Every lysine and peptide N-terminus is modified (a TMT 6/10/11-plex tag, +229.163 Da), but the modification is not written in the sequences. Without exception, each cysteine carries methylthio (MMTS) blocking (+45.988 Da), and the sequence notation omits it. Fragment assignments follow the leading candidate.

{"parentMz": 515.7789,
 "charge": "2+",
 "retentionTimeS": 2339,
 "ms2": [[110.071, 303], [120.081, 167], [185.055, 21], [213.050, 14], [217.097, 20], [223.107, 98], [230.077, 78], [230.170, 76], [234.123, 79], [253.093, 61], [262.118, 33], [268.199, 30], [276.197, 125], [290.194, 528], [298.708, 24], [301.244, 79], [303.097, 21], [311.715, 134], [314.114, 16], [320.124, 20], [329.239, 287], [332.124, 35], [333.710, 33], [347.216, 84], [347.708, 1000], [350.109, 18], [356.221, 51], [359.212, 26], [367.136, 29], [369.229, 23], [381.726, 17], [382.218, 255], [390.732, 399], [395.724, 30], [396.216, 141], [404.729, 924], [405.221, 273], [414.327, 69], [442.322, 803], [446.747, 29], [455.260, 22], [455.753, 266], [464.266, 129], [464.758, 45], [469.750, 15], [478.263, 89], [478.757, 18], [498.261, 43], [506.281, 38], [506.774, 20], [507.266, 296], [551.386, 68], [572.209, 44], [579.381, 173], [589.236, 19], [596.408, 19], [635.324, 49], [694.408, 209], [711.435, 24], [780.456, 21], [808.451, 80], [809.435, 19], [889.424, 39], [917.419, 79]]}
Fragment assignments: 110.071 (imm H), 120.081 (imm F), 223.107 (y2), 230.077 (int. DN), 230.170 (whole tag), 234.123 (int. NF-CO), 253.093 (int. HD), 262.118 (int. NF), 301.244 (a1), 320.124 (y3-NH3), 329.239 (b1), 347.708 (b4^2), 367.136 (int. HDN), 395.724 (b5-H2O^2), 396.216 (b5-NH3^2), 404.729 (b5^2), 414.327 (a2), 442.322 (b2), 469.750 (b6-NH3^2), 478.263 (b6^2), 506.774 (precursor-H2O^2), 507.266 (precursor-NH3^2), 551.386 (a3), 572.209 (y5-NH3), 579.381 (b3), 589.236 (y5), 694.408 (b4), 780.456 (a5), 808.451 (b5)
Top candidate: VIHDNFG
Conf.: good
Chemical formula: C44[13C]4H72N11[15N]O13
Calculated monoisotopic mass: 1029.5446 Da
Precursor error: -1.3 ppm
Intensity explained: 64%
Bond coverage: 6 of 6
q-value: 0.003
Neutral mass: 1029.543 Da
Termini: one end was not made by the enzyme

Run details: Organism(s): Mus musculus. Sample conditions: strain: C57BL/6J; material: quadriceps muscle; extract: TiO2 phosphopeptide enrichment (acetyl-lysine flow-through); sex: female; mixed groups: young, aged, aged + Corylin, pooled reference. Peptides were produced with trypsin as the protease. Which instrument? Orbitrap Fusion Lumos.